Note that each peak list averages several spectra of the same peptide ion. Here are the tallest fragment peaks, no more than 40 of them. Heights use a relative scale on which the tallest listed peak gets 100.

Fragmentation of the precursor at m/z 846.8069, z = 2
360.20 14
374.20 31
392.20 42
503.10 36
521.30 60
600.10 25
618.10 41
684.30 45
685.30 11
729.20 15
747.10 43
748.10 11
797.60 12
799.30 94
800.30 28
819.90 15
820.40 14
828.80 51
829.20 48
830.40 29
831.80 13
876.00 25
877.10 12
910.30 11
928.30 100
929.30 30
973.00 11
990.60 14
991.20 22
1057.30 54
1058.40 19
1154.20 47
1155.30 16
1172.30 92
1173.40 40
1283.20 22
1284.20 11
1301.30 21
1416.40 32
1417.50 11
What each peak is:
521.30  y5
684.30  y6 +Y
799.30  y7 +D
928.30  y8 +E
1057.30  y9 +E
1416.40  y12 +DED
910.30  y8-18
503.10  b4-18
618.10  b5-18
747.10  b6-18
991.20  b8-18
1154.20  b9-18
1283.20  b10-18
374.20  y4-18 or b3-18
392.20  y4 or b3
1172.30  y10 or b9
1301.30  b10 or y11
685.30  y6 isotope
748.10  b6-18 isotope
800.30  y7 isotope
929.30  y8 isotope
1058.40  y9 isotope
1155.30  b9-18 isotope
1284.20  b10-18 isotope
1417.50  y12 isotope
Sequences that fit: {"EM[Oxidation]DEDEEDYESSAK": "near certain"}
Backbone bonds with an ion: 6 of 13
Taxon: Rattus norvegicus
Residues whose order the peaks leave open: E1-M2, D3-D5, E10-K14

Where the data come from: The sample derives from Rattus norvegicus. Fragmentation = CID. Fragment tolerance: 0.5 m/z.